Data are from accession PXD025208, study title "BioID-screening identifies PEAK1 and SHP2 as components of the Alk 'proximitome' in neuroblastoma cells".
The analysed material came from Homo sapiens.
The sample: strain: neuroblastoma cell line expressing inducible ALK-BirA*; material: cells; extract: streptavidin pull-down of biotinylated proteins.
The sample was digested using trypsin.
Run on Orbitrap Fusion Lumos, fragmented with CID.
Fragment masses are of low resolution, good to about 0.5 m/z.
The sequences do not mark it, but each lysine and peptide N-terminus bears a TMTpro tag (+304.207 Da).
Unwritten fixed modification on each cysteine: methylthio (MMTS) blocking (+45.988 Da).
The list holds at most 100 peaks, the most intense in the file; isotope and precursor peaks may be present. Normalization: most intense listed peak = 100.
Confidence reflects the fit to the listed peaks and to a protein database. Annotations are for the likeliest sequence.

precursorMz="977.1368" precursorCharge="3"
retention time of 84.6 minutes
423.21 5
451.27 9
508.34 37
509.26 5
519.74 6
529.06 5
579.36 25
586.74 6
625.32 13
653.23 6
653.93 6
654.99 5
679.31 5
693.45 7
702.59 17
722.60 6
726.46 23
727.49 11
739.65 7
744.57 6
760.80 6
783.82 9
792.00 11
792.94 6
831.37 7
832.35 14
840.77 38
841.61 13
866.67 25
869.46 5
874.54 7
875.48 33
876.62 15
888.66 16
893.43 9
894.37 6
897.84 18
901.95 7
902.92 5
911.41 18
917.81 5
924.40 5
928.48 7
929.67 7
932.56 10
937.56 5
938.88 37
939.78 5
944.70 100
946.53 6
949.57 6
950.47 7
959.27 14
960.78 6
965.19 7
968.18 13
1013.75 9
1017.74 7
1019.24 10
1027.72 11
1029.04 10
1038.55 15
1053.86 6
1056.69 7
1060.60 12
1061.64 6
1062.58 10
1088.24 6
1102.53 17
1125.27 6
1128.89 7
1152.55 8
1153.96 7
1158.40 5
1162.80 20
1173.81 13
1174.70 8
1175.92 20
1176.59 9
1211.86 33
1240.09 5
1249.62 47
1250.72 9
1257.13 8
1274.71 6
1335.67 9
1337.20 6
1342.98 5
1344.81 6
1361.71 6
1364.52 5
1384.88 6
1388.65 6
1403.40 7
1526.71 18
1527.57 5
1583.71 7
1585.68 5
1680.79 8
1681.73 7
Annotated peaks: -
Best match: unknown
Precursor neutral mass: 2928.389 Da